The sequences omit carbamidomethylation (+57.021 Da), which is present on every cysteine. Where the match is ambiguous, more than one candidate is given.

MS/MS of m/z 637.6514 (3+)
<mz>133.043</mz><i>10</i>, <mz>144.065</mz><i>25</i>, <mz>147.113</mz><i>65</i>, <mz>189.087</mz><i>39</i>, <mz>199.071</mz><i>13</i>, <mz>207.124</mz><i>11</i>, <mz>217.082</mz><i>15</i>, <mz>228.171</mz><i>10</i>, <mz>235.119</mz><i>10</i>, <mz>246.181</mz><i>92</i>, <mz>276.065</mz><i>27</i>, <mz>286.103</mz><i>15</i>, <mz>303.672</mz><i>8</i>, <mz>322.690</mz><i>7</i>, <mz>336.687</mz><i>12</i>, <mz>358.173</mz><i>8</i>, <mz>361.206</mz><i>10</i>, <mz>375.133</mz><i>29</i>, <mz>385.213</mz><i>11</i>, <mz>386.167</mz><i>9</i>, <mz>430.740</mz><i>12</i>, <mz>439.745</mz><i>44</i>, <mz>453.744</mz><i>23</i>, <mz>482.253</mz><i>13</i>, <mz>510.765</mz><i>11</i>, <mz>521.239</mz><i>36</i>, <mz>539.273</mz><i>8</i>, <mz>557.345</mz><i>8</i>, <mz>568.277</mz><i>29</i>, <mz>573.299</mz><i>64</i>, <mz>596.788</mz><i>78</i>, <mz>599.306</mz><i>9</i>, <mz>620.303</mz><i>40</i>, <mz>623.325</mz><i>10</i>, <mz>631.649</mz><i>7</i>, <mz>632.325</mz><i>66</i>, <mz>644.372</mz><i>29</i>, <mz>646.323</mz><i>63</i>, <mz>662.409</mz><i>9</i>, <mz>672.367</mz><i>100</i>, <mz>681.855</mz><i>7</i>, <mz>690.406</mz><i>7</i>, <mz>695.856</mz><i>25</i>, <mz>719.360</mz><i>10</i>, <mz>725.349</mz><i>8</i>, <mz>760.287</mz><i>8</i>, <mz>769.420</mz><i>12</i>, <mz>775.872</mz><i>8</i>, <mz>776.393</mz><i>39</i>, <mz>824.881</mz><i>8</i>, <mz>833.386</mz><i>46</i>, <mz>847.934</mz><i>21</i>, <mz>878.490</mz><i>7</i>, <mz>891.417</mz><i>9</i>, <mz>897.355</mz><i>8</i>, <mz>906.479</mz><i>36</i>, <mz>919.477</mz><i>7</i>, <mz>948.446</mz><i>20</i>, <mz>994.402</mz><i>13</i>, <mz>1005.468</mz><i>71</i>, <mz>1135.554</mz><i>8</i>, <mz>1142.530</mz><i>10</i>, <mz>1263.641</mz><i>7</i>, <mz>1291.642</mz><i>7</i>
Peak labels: Imm-C(cam) 133.043, y1+ 147.113, a2+ 189.087, b2-H2O+ 199.071, PH-CO internal 207.124, b2+ 217.082, y2-H2O+ 228.171, PH internal 235.119, y2+ 246.181, CD internal 276.065, b3-H2O+ 286.103, b6++ 336.687, y3+ 361.206, VCD internal 375.133, b7++ 385.213, b8++ 453.744, b9++ 482.253, b10++ 510.765, y4+ 521.239, b11++ 568.277, b5+ 573.299, b12++ 596.788, y17+++ 599.306, y5+ 620.303, precursor-H2O+++ 631.649, a6+ 644.372, b13++ 646.323, b6+ 672.367, b14++ 695.856, b7+ 769.420, b15++ 775.872, y7+ 776.393, b16++ 833.386, y16++ 847.934, y8+ 891.417, b8+ 906.479, y9+ 948.446, y10+ 1005.468, b11+ 1135.554, y11+ 1142.530, a13+ 1263.641, b13+ 1291.642
Call: DTSLRVPHGGDGVVCDVK
Confidence in the match: 99%
Alternatives: n/a
Cleavages seen: 15 of 17
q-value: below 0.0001
Protein match: DNA-directed RNA polymerase subunit beta (rpoB, Q8DS46)
Residues: 870-887
Protein's organism: Streptococcus mutans
Observed mass: 1909.932 Da
Residues whose order the peaks leave open: S3-R5

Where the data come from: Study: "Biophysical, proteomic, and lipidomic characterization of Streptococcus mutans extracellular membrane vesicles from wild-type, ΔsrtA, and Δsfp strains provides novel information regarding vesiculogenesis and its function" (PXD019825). Material from Streptococcus mutans serotype C was analysed. Sample details: material: cytoplasmic membrane; medium: Terleckyj defined medium; genotype: wild type. Proteins were proteolysed with trypsin. These spectra were measured on Q Exactive HF.